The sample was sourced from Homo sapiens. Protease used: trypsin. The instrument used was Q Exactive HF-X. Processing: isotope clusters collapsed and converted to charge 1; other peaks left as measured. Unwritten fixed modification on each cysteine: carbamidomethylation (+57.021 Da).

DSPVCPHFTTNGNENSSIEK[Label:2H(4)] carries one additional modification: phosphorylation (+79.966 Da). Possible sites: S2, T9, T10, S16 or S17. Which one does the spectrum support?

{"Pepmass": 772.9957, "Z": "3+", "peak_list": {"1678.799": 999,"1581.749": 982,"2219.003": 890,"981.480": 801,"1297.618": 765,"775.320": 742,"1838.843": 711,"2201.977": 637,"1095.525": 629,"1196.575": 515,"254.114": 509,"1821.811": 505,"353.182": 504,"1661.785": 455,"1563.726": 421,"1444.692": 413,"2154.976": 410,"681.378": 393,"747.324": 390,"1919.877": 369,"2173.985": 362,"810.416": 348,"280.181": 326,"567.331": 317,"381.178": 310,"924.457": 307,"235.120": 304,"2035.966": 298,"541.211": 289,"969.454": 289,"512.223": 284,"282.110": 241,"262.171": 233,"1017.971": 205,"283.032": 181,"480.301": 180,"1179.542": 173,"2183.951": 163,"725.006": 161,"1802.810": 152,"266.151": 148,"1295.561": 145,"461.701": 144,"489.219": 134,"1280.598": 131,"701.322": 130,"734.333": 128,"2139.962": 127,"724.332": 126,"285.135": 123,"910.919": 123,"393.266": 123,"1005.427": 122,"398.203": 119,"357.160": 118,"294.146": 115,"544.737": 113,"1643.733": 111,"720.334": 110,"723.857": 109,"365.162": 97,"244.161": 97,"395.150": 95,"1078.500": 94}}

y12 at 1297.618, y14 at 1581.749 and y15 at 1678.799 can be matched with the modification on S2, but not with it on T9. The ion evidence from y12 at 1297.618, y14 at 1581.749 and y15 at 1678.799 matches a modified S2 and not a modification on T10. Checked against y9 at 981.480, y14 at 1581.749 and y15 at 1678.799: S2 fits, no fit for S16. The modified residue is S2: DS[Phospho]PVCPHFTTNGNENSSIEK[Label:2H(4)].

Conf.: 0.99
Peak annotations:
y15: 1678.799
y14: 1581.749
y9: 981.480
y12: 1297.618
b7-H3PO4: 775.320
y16: 1838.843
y19: 2201.977
y10: 1095.525
y11: 1196.575
y16-NH3: 1821.811
y15-NH3: 1661.785
y14-H2O: 1563.726
y13: 1444.692
y6: 681.378
y17-H2O: 1919.877
y7: 810.416
y2: 280.181
y5: 567.331
b4-H3PO4: 381.178
y8: 924.457
internal-PH: 235.120
b5-H3PO4: 541.211
y17++: 969.454
b9-H3PO4++: 512.223
b3-H3PO4: 282.110
y2-H2O: 262.171
y18++: 1017.971
b2: 283.032
y4: 480.301
y11-NH3: 1179.542
y19-H2O: 2183.951
b12-H3PO4: 1295.561
b8-H3PO4++: 461.701
y12-NH3: 1280.598
internal-HF: 285.135
y16-H2O++: 910.919
y3: 393.266
internal-PVC: 357.160
internal-CPH: 395.150
y10-NH3: 1078.500